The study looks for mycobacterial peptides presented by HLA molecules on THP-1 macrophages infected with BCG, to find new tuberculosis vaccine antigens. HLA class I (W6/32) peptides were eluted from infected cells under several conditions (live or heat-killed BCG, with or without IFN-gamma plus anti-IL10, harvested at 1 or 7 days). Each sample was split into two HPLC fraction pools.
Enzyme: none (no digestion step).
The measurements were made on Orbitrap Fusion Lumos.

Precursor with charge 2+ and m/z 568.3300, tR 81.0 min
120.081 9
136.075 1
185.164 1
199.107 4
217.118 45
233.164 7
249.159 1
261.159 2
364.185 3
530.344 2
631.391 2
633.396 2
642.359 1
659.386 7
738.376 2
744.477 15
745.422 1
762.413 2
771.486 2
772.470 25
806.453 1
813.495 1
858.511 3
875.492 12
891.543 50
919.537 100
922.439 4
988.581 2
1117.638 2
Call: FLIRELFPT
Conf.: 0.99
Competing matches: none found
Modifications: none | Chemical formula: C56H86N12O13 | Theoretical neutral mass: 1134.6437 Da | Precursor error: +1.5 ppm | Share of listed intensity explained: 93% | Protein: Gamma-interferon-inducible lysosomal thiol reductase (IFI30, P13284) | Neutral mass: 1134.645 Da | Order taken from the database: P8-T9
Peak annotations:
mz,ion
217.118,y2 +PT
364.185,y3 +F
762.413,y6 +REL
875.492,y7 +I
988.581,y8 +L
261.159,b2 +FL
530.344,b4 +IR
659.386,b5 +E
772.470,b6 +L
919.537,b7 +F
199.107,y2-H2O
642.359,b5-NH3
233.164,a2
631.391,a5
744.477,a6
891.543,a7
120.081,Imm-F